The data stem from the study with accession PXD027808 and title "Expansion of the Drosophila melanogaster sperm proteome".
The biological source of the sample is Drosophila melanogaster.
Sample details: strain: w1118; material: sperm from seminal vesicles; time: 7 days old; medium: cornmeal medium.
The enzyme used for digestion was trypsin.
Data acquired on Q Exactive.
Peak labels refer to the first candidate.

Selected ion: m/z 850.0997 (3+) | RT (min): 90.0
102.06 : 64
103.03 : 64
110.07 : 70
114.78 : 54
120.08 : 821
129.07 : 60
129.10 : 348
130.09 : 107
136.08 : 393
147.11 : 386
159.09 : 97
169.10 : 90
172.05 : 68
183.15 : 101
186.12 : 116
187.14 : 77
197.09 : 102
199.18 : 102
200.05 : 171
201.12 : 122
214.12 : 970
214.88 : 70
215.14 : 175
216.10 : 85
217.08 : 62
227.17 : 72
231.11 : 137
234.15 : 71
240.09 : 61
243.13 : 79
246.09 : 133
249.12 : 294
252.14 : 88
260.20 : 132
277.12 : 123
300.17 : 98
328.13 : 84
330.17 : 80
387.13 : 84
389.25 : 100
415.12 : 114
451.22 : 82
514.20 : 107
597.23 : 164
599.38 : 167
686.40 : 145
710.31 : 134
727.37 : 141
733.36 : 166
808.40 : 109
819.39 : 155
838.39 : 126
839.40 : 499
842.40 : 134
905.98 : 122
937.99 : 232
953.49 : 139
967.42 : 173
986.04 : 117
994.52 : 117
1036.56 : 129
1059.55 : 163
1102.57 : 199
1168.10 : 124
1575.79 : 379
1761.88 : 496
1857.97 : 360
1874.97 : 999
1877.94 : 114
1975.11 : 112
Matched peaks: [(147.11, "y1"), (260.20, "y2"), (599.38, "y5"), (686.40, "y6"), (1575.79, "y13"), (1761.88, "y14"), (1874.97, "y15"), (937.99, "y15²⁺"), (994.52, "y16²⁺"), (1102.57, "y18²⁺"), (1168.10, "y19²⁺"), (214.12, "b2"), (129.10, "y1-H2O"), (130.09, "y1-NH3"), (1857.97, "y15-NH3"), (197.09, "b2-NH3"), (328.13, "b3-NH3"), (186.12, "a2"), (187.14, "internal-TL-CO"), (199.18, "internal-IL-CO"), (215.14, "internal-TL"), (217.08, "internal-SE"), (227.17, "internal-IL"), (243.13, "internal-EI"), (246.09, "internal-NM"), (300.17, "internal-LW"), (330.17, "internal-SEI"), (102.06, "Imm-E"), (110.07, "Imm-H"), (136.08, "Imm-Y"), (159.09, "Imm-W")]
Best candidate: VNMSEILWLM[Oxidation]DHTLYSPLEIK, probability 99%
Modified residues: oxidation on M10; Theoretical neutral mass: 2547.2753 Da; Mass error: +0.8 ppm; Matched intensity: 55%; Backbone bonds with an ion: 10 of 20; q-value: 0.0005; Protein match: Dynein axonemal heavy chain 7 (Dhc36C, A0A6H2EJG3); Observed mass: 2547.277 Da; Order not fixed by the main ion series: V1-N2, S4-E5, L9-Y15, P17-E19